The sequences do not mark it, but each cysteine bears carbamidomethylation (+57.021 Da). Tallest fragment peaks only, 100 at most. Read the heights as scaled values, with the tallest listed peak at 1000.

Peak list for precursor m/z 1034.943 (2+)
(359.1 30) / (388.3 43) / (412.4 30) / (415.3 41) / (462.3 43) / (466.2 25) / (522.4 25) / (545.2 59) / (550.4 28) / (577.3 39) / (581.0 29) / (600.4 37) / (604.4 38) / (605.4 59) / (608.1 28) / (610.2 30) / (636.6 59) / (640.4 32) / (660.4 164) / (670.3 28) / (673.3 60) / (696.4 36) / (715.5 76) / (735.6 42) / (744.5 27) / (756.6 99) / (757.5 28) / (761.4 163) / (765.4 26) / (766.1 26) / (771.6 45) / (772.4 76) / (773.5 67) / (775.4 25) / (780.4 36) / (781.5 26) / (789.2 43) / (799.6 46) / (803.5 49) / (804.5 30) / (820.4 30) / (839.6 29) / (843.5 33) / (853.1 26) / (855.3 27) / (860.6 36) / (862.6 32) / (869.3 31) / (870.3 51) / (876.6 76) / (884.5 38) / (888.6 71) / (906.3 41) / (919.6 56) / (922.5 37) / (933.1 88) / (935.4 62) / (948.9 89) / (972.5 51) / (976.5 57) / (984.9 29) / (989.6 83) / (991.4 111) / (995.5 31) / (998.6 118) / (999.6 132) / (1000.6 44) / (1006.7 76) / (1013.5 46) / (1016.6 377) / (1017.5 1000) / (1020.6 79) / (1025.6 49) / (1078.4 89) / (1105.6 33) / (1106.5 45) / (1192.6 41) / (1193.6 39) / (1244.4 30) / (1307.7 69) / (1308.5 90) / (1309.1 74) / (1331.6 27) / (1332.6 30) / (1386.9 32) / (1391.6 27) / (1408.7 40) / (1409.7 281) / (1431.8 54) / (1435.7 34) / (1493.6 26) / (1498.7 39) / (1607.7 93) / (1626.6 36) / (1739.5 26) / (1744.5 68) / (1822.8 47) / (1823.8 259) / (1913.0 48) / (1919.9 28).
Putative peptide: GDRSEDFGVN[+0.9840]DDLADTDAR
Confidence: probable, 95%
Neutral mass: 2067.871 Da | Order not fixed by the main ion series: G1-D2, R3-E5, F7-V9, L13-A14, T16-D17, A18-R19
Peak identities: y4 at 462.3; y5 +D at 577.3; y7 +LA at 761.4; y8 +D at 876.6; y9 +D at 991.4; y10 +N[+0.9840] at 1106.5; y13 +FGV at 1409.7; y17(2+) at 948.9; b5 at 545.2; b6 +D at 660.4; b10 at 1078.4; b12 +DD at 1308.5; b15 +LAD at 1607.7; b17 +TD at 1823.8; y7-NH3 at 744.5; y13-H2O at 1391.6; b7-H2O at 789.2; a4 at 388.3

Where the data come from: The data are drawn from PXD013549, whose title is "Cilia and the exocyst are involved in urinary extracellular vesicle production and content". Species: Canis lupus familiaris. Recorded for this sample: strain: MDCK; material: extracellular vesicles from conditioned medium; medium: MEM with 5% exosome-depleted FBS; extract: ultracentrifugation pellet, tryptic digest. The proteins underwent trypsin digestion. The mass spectrometer was LTQ Orbitrap Elite. Fragment tolerance: 0.5 m/z.